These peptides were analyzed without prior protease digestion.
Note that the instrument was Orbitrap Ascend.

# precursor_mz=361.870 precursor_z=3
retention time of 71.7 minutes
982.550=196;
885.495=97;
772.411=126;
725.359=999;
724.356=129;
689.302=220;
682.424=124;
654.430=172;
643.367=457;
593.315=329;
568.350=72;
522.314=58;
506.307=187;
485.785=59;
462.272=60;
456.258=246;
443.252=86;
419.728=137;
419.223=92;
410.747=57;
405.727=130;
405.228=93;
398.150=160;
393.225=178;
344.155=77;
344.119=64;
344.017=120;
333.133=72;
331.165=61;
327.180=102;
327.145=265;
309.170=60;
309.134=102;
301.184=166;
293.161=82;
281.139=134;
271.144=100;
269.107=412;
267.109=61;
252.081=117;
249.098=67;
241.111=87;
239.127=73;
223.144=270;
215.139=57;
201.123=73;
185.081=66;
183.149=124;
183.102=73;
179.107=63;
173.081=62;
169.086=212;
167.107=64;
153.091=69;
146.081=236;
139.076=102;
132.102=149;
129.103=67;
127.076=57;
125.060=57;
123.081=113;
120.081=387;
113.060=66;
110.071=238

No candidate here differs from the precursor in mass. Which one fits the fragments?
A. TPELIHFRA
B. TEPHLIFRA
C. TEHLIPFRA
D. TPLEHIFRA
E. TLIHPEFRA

Candidate D, TPLEHIFRA. Matched fragment ions of the b and y series: 6 for A, 4 for B, 3 for C, 8 for D and 4 for E.

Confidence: secure, 99%
Fragment annotation:
y_3 393.225
y_4 506.307
y_5 643.367
y_6 772.411
y_7 885.495
y_7++ 443.252
y_8 982.550
b_7++ 419.728
H immonium 110.071
F immonium 120.081